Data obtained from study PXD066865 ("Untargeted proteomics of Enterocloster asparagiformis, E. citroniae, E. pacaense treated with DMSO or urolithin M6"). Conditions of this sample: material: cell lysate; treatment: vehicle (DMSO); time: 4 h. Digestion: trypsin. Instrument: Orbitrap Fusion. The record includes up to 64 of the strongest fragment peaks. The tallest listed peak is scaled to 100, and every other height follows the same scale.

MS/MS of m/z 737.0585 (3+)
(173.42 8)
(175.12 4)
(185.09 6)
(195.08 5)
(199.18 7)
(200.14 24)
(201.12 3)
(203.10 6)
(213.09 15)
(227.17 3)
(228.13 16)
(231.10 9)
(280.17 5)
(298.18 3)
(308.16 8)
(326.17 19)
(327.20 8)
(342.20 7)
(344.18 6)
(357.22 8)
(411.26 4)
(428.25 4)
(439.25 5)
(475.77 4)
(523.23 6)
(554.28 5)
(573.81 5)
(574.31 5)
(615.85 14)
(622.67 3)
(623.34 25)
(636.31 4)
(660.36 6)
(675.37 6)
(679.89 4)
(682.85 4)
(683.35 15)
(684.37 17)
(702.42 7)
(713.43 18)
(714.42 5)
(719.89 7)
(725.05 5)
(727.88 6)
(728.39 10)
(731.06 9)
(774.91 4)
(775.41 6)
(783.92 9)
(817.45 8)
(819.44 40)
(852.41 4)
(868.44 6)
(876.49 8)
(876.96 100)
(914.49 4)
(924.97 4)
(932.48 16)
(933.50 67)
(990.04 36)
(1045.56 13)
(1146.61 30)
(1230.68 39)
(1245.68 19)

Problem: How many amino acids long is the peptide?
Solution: 19 residues.

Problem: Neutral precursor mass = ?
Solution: Using (m/z − 1.00728) × 3, the mass is 2208.154 Da.

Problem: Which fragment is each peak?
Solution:
y1: 175.12
y6: 713.43
y6(2+): 357.22
y7: 876.49
y10: 1230.68
y10(2+): 615.85
y11(2+): 684.37
y12(2+): 719.89
y13(2+): 783.92
y14(2+): 819.44
y15(2+): 876.96
y16(2+): 933.50
y16(3+): 622.67
y17(2+): 990.04
y17(3+): 660.36
b2: 231.10
b3: 344.18
y11-H2O(2+): 675.37
y13-H2O(2+): 774.91
y13-NH3(2+): 775.41
y15-NH3(2+): 868.44
b2-H2O: 213.09
b3-H2O: 326.17
b4-H2O: 439.25
b5-H2O: 554.28
a2: 203.10
parent-H2O(3+): 731.06
internal-LL-CO: 199.18
internal-TV: 201.12
internal-LL: 227.17
internal-LLD: 342.20

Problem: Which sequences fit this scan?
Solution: {"ETLLDAQAHPEKYPQLTVR": 0.99}